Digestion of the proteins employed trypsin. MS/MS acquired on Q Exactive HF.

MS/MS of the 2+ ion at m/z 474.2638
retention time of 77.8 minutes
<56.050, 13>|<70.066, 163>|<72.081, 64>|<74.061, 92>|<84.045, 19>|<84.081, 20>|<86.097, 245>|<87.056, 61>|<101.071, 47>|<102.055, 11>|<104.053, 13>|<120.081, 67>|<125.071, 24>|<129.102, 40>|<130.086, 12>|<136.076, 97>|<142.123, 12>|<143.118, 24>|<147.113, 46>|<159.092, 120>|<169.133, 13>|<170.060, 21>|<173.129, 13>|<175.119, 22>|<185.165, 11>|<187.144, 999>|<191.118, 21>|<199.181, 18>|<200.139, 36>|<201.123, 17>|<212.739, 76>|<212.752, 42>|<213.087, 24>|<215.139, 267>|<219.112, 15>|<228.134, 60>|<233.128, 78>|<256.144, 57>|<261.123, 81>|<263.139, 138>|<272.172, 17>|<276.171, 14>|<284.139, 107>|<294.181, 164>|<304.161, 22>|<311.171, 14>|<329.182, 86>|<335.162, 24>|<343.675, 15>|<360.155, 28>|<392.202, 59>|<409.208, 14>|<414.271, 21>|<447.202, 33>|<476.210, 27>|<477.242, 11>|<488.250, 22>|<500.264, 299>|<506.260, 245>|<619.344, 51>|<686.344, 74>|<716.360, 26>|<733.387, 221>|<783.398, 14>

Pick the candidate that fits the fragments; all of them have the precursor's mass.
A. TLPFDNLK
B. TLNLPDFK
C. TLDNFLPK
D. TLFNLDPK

Best fit: B
The b and y ions that match come to 3 for A, 8 for B, 3 for C and 3 for D.

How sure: 0.99
Assigned peaks: {"immonium P": 70.066, "a1": 74.061, "immonium K-17": 84.081, "immonium L/I": 86.097, "immonium N": 87.056, "immonium F": 120.081, "y1-18": 129.102, "y1-17": 130.086, "y1": 147.113, "a2": 187.144, "internal LN-28": 200.139, "internal PD": 213.087, "b2": 215.139, "internal LN": 228.134, "y2-18": 276.171, "y2": 294.181, "b3-18": 311.171, "b3": 329.182, "internal PDF": 360.155, "y3": 409.208, "y4-18": 488.250, "y4": 506.260, "y5": 619.344, "y6-17": 716.360, "y6": 733.387, "b7-18": 783.398}